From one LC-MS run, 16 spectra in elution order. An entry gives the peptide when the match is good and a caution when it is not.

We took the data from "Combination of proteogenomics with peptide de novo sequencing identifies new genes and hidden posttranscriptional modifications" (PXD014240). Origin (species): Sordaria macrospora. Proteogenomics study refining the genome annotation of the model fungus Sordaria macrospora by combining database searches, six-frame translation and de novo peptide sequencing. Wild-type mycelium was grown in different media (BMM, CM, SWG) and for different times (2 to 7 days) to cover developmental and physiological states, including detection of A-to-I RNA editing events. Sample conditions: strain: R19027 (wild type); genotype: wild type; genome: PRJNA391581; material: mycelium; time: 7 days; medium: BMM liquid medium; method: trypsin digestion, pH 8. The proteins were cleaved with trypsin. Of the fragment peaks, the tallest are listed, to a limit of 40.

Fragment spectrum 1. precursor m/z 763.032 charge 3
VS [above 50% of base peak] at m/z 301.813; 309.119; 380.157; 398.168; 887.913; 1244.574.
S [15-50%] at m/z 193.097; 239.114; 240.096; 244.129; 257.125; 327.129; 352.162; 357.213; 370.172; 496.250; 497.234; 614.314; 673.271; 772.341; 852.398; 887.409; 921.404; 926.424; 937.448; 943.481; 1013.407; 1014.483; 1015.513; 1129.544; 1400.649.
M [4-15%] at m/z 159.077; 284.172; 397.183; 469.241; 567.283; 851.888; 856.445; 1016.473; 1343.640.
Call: QQSAVAGSGTGVDDASNKEQIN[Ammonia-loss]K - moderate, 75%; alternatively none of these - very low, 25%
Fragment annotation: internal SA = 159.077 | b2-H2O = 239.114 | b2-NH3 = 240.096 | y2 = 244.129 | b2 = 257.125 | b3-NH3 = 327.129 | y3 = 357.213 | b4-H2O = 397.183 | b4-NH3 = 398.168 | b5-H2O = 496.250 | b5-NH3 = 497.234 | b6-H2O = 567.283 | y5 = 614.314 | y17(2+) = 851.888 | y7 = 856.445 | b10 = 887.409 | b11-H2O = 926.424 | y8 = 943.481 | y10 = 1129.544 | y11 = 1244.574 | y12 = 1343.640 | y13 = 1400.649

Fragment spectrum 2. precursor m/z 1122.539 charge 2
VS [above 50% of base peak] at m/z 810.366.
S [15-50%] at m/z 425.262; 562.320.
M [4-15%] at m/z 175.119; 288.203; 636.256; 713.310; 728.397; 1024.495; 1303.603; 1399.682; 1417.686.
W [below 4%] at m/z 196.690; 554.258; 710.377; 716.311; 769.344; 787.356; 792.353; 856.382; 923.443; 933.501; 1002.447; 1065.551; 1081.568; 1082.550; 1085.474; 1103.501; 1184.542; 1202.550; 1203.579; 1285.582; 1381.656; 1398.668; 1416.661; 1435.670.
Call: ATGTTGTGSASQTVTIPC[Trioxidation]HHIR - low, 40%; alternatively none of these - low, 60%
Fragment annotation: y1 = 175.119 | y2 = 288.203 | y3 = 425.262 | y4 = 562.320 | internal PC[Trioxidation]HHI = 636.256 | y5 = 713.310 | b10-H2O = 787.356 | y6 = 810.366 | y7 = 923.443 | b12-H2O = 1002.447 | y8 = 1024.495 | b13-H2O = 1103.501 | b15-H2O = 1303.603 | b16-NH3 = 1417.686

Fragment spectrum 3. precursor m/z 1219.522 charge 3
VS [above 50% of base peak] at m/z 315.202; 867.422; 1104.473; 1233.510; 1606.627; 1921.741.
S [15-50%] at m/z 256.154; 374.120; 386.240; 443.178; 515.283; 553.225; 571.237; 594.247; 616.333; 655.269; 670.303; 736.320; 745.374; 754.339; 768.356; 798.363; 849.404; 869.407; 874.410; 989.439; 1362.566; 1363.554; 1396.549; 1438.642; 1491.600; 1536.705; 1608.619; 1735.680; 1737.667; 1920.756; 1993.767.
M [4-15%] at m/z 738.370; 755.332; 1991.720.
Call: AAIVN[Ammonia-loss]GQTEPTEDQVQAGEEDEEEDDEETEAAPK - low, 55%; alternatively AAIVNGQ[Ammonia-loss]TEPTEDQVQAGEEDEEEDDEETEAAPK - very low, 10%; alternatively none of these - very low, 35%
Fragment annotation (best match): y3 = 315.202 | internal EED = 374.120 | y4 = 386.240 | internal PTED = 443.178 | y5 = 515.283 | internal PTEDQ = 571.237 | y6 = 616.333 | internal PTEDQV = 670.303 | b8 = 738.370 | y7 = 745.374 | b9-H2O = 849.404 | b9 = 867.422 | y8 = 874.410 | y9 = 989.439 | y10 = 1104.473 | y11 = 1233.510 | y12 = 1362.566 | y13 = 1491.600 | b15 = 1536.705 | y14 = 1606.627 | y15 = 1735.680 | y17 = 1921.741

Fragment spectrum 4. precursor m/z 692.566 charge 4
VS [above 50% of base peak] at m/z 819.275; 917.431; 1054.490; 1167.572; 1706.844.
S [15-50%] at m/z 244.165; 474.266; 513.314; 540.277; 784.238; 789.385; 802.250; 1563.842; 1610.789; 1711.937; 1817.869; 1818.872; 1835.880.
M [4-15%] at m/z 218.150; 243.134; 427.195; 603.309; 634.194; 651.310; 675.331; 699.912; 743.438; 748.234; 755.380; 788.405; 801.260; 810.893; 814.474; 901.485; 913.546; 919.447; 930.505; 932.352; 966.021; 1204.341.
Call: N[Deamidated]GDGSSDNAIEPTNNIIHGAGEEPTTR - moderate, 75%; alternatively none of these - very low, 25%
Fragment annotation: internal IE = 243.134 | internal PTNN = 427.195 | y4 = 474.266 | internal PTNNI = 540.277 | y5 = 603.309 | b7 = 634.194 | b8 = 748.234 | b9-H2O = 801.260 | b9-NH3 = 802.250 | b9 = 819.275 | y9 = 917.431 | b10 = 932.352 | y10 = 1054.490 | y11 = 1167.572 | y16 = 1706.844 | y17-H2O = 1817.869 | y17-NH3 = 1818.872 | y17 = 1835.880

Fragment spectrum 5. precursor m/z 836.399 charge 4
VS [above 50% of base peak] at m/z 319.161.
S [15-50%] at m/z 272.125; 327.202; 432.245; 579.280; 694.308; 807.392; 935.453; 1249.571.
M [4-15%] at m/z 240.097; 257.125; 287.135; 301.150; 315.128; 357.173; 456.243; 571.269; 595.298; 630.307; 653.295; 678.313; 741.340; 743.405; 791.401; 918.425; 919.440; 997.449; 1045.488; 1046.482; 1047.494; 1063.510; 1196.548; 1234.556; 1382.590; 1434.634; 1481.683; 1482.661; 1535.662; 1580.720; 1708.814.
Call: NIVGDLAQSGSIGHNNMVTGQGEQQLDM[Oxidation]IN[Deamidated]GK - high, 85%; alternatively none of these - very low, 15%
Fragment annotation: internal QQ = 257.125 | internal VGD = 272.125 | internal AQS = 287.135 | y3-H2O = 301.150 | internal QGE = 315.128 | y3 = 319.161 | b3 = 327.202 | y4 = 432.245 | y5 = 579.280 | y6-CH4SO = 630.307 | y6 = 694.308 | y7 = 807.392 | y8-NH3 = 918.425 | y8 = 935.453 | y18(2+) = 997.449 | y9-H2O = 1045.488 | y9-NH3 = 1046.482 | y9-NH3+i = 1047.494 | y9 = 1063.510 | y11 = 1249.571 | b17 = 1708.814

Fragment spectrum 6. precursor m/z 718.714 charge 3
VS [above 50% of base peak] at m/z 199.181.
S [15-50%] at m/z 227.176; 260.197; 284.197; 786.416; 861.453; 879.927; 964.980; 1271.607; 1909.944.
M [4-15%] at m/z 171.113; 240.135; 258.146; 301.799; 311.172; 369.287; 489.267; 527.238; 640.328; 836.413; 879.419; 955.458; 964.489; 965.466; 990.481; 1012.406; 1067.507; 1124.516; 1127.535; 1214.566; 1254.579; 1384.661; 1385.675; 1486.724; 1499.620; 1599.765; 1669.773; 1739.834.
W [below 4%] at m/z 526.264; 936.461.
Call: LIGLSANTLGSHEGW[Oxidation]INDIK - moderate, 70%; alternatively none of these - very low, 30%
Fragment annotation: internal IG = 171.113 | a2 = 199.181 | b2 = 227.176 | internal GLS-H2O = 240.135 | internal GLS = 258.146 | y2 = 260.197 | b3 = 284.197 | y4 = 489.267 | y6-H2O = 786.416 | y7 = 861.453 | y16(2+) = 879.419 | y18-H2O(2+) = 955.458 | y18(2+) = 964.489 | y8 = 990.481 | y9 = 1127.535 | y10 = 1214.566 | y11-NH3 = 1254.579 | y11 = 1271.607 | y12 = 1384.661 | y12+i = 1385.675 | y14 = 1599.765 | y16-H2O = 1739.834 | y18-H2O = 1909.944

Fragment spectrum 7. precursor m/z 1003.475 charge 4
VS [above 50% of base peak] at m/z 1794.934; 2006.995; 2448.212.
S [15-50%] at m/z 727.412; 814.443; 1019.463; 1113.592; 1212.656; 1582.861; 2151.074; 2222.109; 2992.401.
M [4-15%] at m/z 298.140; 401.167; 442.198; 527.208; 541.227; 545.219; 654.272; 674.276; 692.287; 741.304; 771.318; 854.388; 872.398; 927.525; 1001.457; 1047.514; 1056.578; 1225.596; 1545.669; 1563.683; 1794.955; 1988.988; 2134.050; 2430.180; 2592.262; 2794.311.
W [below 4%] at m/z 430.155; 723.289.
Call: IEAN[Deamidated]QDTVFPTSDGSPEAGSPDPDAGNKVGEISPVEQVR - low, 60%; alternatively IEANQ[Deamidated]DTVFPTSDGSPEAGSPDPDAGNKVGEISPVEQVR - very low, 20%; alternatively none of these - very low, 20%
Fragment annotation (best match): internal PEA = 298.140 | internal PTSD = 401.167 | internal AN[Deamidated]QD = 430.155 | internal PTSDGS = 545.219 | b6-H2O = 654.272 | y6 = 727.412 | y7 = 814.443 | b8-H2O = 854.388 | b8 = 872.398 | y8 = 927.525 | b9-H2O = 1001.457 | b9 = 1019.463 | y20(2+) = 1047.514 | y9 = 1056.578 | y10 = 1113.592 | y11 = 1212.656 | b15-H2O = 1545.669 | b15 = 1563.683 | y15 = 1582.861 | y17 = 1794.934 | y19-H2O = 1988.988 | y19 = 2006.995 | y21-NH3 = 2134.050 | y21 = 2151.074 | y22 = 2222.109 | y24-H2O = 2430.180 | y24 = 2448.212 | y26 = 2592.262 | y28 = 2794.311 | y30 = 2992.401

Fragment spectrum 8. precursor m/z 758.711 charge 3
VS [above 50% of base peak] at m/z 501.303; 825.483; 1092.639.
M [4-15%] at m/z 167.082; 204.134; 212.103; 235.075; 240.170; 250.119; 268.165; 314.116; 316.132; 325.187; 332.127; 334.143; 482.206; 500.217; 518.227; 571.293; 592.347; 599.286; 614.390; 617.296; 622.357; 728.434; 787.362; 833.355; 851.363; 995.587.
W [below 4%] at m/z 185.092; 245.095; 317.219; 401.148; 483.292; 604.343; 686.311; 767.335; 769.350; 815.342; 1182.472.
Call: VSM[Oxidation]PSVSM[Dioxidation]PSMPGIPNIPSIGK - low, 40%; alternatively none of these - low, 60%
Fragment annotation: internal PS-H2O = 167.082 | internal PS = 185.092 | y2 = 204.134 | internal PN = 212.103 | internal SM[Oxidation] = 235.075 | internal M[Oxidation]P = 245.095 | internal PGI = 268.165 | internal SM[Oxidation]P-H2O = 314.116 | b3-H2O = 316.132 | y3 = 317.219 | internal IPN = 325.187 | internal SM[Oxidation]P = 332.127 | b3 = 334.143 | y5-H2O = 483.292 | b5-H2O = 500.217 | y5 = 501.303 | b5 = 518.227 | internal PGIPNI = 592.347 | b6-H2O = 599.286 | y6 = 614.390 | b6 = 617.296 | internal PNIPSI = 622.357 | b7-H2O = 686.311 | y7 = 728.434 | y8 = 825.483 | y10 = 995.587 | y11 = 1092.639

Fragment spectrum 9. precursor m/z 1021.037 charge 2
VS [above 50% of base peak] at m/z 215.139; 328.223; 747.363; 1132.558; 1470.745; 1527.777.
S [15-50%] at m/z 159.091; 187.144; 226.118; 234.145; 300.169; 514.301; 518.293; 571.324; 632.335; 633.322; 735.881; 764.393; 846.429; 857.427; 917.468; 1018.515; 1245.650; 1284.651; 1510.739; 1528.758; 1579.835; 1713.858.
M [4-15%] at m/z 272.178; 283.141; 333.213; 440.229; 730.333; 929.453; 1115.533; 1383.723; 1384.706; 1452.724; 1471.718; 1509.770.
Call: TILWGPQLNTAVNN[Deamidated]GQVSK - moderate, 80%; alternatively TILWGPQLNTAVN[Deamidated]NGQVSK - very low, 15%
Fragment annotation (best match): imm. W = 159.091 | a2 = 187.144 | b2 = 215.139 | internal PQ = 226.118 | y2 = 234.145 | internal LW-CO = 272.178 | internal GPQ = 283.141 | internal LW = 300.169 | b3 = 328.223 | y3 = 333.213 | b4 = 514.301 | y5 = 518.293 | b5 = 571.324 | y6 = 633.322 | y7-NH3 = 730.333 | y14(2+) = 735.881 | y7 = 747.363 | y15(2+) = 764.393 | y8 = 846.429 | y16(2+) = 857.427 | y9 = 917.468 | y10 = 1018.515 | y11-NH3 = 1115.533 | y11 = 1132.558 | y12 = 1245.650 | y14 = 1470.745 | y15-H2O = 1509.770 | y15-NH3 = 1510.739 | y15 = 1527.777 | y16 = 1713.858

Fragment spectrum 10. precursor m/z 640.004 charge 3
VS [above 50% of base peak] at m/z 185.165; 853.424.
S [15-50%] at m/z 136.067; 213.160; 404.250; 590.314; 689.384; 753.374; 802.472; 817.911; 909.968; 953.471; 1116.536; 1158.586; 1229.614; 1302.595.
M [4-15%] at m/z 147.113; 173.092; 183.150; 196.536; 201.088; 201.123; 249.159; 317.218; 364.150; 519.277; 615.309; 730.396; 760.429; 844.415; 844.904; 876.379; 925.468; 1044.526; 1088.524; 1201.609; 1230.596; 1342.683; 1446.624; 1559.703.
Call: no reliable match

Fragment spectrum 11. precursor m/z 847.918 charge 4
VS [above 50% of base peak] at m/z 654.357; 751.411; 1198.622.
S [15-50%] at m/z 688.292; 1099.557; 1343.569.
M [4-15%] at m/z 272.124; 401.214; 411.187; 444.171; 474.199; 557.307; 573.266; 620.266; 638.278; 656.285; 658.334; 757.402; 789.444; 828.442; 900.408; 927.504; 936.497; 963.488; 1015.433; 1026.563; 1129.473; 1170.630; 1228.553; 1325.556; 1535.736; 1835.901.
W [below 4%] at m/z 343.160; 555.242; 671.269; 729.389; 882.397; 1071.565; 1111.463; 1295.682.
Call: GDVVAPLHFYVPPTDGSTPFN[Deamidated]NVDPPPGVPER - low, 45%; alternatively GDVVAPLHFYVPPTDGSTPFNN[Deamidated]VDPPPGVPER - low, 40%; alternatively none of these - very low, 15%
Fragment annotation (best match): b3 = 272.124 | internal GSTP = 343.160 | y3 = 401.214 | internal PPTD = 411.187 | internal N[Deamidated]NVD = 444.171 | internal PFN[Deamidated]N = 474.199 | internal PPTDGS = 555.242 | y5 = 557.307 | internal PFN[Deamidated]NV = 573.266 | y6 = 654.357 | internal PLHFY = 658.334 | internal PFN[Deamidated]NVD = 688.292 | y7 = 751.411 | internal PLHFYV = 757.402 | b9 = 936.497 | y9 = 963.488 | a10 = 1071.565 | b10 = 1099.557 | a11 = 1170.630 | b11 = 1198.622 | b12 = 1295.682 | y14 = 1535.736 | b18-H2O = 1835.901

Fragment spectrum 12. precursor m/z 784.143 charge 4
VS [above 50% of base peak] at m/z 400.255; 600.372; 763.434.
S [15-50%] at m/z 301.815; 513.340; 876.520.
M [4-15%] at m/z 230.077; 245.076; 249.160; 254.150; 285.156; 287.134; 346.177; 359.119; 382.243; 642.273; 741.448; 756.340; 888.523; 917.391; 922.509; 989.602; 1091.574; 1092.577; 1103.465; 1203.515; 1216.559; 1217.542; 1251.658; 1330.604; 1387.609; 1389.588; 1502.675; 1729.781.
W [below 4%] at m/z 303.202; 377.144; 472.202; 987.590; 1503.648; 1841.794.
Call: TANPN[Deamidated]GEDKFQWINGLNDELLYSLPVGK - moderate, 70%; alternatively none of these - very low, 30%
Fragment annotation: internal ND = 230.077 | internal ED = 245.076 | internal PVG = 254.150 | internal ING = 285.156 | b3 = 287.134 | y3 = 303.202 | internal NDE = 359.119 | y4-H2O = 382.243 | y4 = 400.255 | internal LNDE = 472.202 | y5 = 513.340 | y6 = 600.372 | internal PN[Deamidated]GEDK = 642.273 | y7 = 763.434 | y8 = 876.520 | y9 = 989.602 | b11 = 1203.515 | b12 = 1389.588 | b13 = 1502.675

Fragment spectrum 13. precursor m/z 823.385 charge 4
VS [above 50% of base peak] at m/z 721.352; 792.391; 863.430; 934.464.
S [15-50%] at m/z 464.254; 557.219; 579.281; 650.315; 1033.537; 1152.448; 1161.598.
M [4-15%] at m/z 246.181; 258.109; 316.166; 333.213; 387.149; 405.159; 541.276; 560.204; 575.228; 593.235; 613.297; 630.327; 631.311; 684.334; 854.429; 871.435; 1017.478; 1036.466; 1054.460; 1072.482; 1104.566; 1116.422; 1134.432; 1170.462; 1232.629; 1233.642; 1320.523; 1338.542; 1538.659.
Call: STSESTPT[Phospho]PTTPAFAATATSAAGAVAAAAADMSVK - low, 50%; alternatively STSEST[Phospho]PTPTTPAFAATATSAAGAVAAAAADMSVK - very low, 20%; alternatively STSESTPTPTT[Phospho]PAFAATATSAAGAVAAAAADMSVK - very low, 10%; alternatively STSES[Phospho]TPTPTTPAFAATATSAAGAVAAAAADMSVK - very low, 5%; alternatively none of these - very low, 15%
Fragment annotation (best match): y2 = 246.181 | b3-H2O = 258.109 | internal PAF = 316.166 | y3 = 333.213 | b4-H2O = 387.149 | b4 = 405.159 | y4 = 464.254 | b6-H2O = 575.228 | y5 = 579.281 | b6 = 593.235 | y6 = 650.315 | y7 = 721.352 | y8 = 792.391 | y9 = 863.430 | y10 = 934.464 | y11 = 1033.537 | b11-H3PO4 = 1072.482 | y12 = 1104.566 | b11-H2O = 1152.448 | y13 = 1161.598 | b11 = 1170.462 | y14 = 1232.629 | y14+i = 1233.642 | b13-H2O = 1320.523 | b13 = 1338.542 | b15-H2O = 1538.659

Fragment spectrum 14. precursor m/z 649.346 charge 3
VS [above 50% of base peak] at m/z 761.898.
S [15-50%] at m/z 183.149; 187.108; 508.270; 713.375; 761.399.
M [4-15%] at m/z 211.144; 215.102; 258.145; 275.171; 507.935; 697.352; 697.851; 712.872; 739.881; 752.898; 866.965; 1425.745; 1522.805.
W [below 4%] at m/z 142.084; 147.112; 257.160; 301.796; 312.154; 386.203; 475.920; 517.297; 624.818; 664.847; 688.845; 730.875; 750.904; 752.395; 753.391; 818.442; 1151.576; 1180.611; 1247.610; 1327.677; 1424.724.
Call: DVPLPPFGQLTEIIEQK with a sodium ion in place of a proton (+21.982 Da) (unlocalised) - high, 90%
Fragment annotation: y1 = 147.112 | a2 = 187.108 | b2 = 215.102 | y2-H2O = 257.160 | y2-NH3 = 258.145 | y2 = 275.171 | b3 = 312.154 | y3-H2O = 386.203 | y4 = 517.297 | y12(2+) = 712.872 | y13-H2O(2+) = 752.395 | y13(2+) = 761.399 | y10 = 1180.611 | y11 = 1327.677 | y12 = 1424.724

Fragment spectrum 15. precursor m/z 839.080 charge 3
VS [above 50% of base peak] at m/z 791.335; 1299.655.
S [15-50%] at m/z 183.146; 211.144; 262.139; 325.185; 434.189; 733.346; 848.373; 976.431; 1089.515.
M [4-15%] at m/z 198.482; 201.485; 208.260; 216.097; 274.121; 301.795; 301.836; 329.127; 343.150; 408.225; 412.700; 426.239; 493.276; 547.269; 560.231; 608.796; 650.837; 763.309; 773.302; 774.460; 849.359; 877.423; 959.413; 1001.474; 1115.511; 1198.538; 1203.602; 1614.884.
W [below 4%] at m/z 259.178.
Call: FN[Deamidated]SLC[Carbamidomethyl]PAPLNTPLLQDWLGDDK - high, 95%
Fragment annotation: internal PL-CO = 183.146 | internal PL = 211.144 | internal NT = 216.097 | y2 = 262.139 | internal LC[Carbamidomethyl] = 274.121 | internal PLN = 325.185 | internal C[Carbamidomethyl]PA = 329.127 | y4 = 434.189 | internal PAPLN = 493.276 | y5 = 547.269 | y6 = 733.346 | b7 = 791.335 | y7 = 848.373 | y8-NH3 = 959.413 | y8 = 976.431 | b9 = 1001.474 | y9 = 1089.515 | b10 = 1115.511 | b11-H2O = 1198.538 | y11 = 1299.655

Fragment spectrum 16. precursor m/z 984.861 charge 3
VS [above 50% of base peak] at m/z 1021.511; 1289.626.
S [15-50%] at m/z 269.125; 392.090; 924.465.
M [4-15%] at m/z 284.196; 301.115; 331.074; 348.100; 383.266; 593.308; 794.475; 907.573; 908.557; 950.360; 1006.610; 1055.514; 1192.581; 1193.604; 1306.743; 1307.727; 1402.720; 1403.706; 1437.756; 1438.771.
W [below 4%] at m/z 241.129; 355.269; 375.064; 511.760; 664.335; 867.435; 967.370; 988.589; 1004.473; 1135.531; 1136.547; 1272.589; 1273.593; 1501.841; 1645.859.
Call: LGLVGPGTVLVADNMILPGNPPYAEW[Trp->Kynurenin]VR - high, 85%; alternatively none of these - very low, 15%
Fragment annotation: internal PGN = 269.125 | b3 = 284.196 | internal ADN = 301.115 | a4 = 355.269 | b4 = 383.266 | y4 = 593.308 | y5 = 664.335 | b9 = 794.475 | b10 = 907.573 | y7 = 924.465 | y8-NH3 = 1004.473 | b11 = 1006.610 | y8 = 1021.511 | y9 = 1135.531 | y10 = 1192.581 | y11-NH3 = 1272.589 | y11-NH3+i = 1273.593 | y11 = 1289.626 | b14 = 1306.743 | y12 = 1402.720 | b15 = 1437.756